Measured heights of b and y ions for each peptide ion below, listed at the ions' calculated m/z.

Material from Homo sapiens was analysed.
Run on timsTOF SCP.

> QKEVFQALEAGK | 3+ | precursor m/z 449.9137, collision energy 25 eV
404.2140	37	y4
416.2216	100	b7 2+
472.7636	77	b8 2+
517.2980	37	y5
537.2849	33	b9 2+
546.2902	40	y10 2+
588.3351	51	y6
601.3142	42	b11 2+
610.3377	42	y11 2+
1144.5997	18	b10

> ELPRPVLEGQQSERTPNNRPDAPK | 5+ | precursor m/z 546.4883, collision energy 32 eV
244.1656	58	y2
315.2027	58	y3
496.2878	49	b4
504.7647	80	y9 2+
527.2824	65	y5
633.3391	53	y11 2+
692.4090	68	b6
741.3764	51	y13 2+
805.4057	73	y14 2+
911.4694	31	y8
962.4670	100	y17 2+
1008.5221	78	y9

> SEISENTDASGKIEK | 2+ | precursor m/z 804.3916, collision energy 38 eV
330.1660	65	b3
389.2395	100	y3
417.1980	12	b4
517.3344	75	y4
546.2406	8	b5
574.3559	44	y5
660.2835	39	b6
661.3879	50	y6
732.4250	59	y7
847.4520	14	y8
948.4996	23	y9
1062.5426	39	y10
1191.5852	64	y11
1278.6172	7	y12

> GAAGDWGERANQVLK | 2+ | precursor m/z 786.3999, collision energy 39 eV
359.2653	100	y3
372.1514	56	b5
558.2307	26	b6
601.3668	82	y5
615.2521	92	b7
672.4039	66	y6
744.2947	41	b8
828.5050	53	y7
957.5476	86	y8
1014.5691	8	y9
1085.4760	60	b11
1213.5344	44	b12
1312.6029	39	b13

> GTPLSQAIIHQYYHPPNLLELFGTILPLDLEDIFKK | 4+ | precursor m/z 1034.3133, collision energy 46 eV
446.7606	68	y7 2+
456.2453	74	b5
609.3425	100	y10 2+
650.3872	47	y5
665.8845	82	y11 2+
1137.0894	60	b20 2+
1217.6776	12	y10
1346.2001	49	b24 2+

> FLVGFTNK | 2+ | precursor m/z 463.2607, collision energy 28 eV
261.1557	19	y2
261.1598	36	b2
360.2282	7	b3
362.2034	17	y3
417.2496	7	b4
509.2718	19	y4
566.2933	55	y5
665.3617	100	y6
665.3657	47	b6
778.4457	10	y7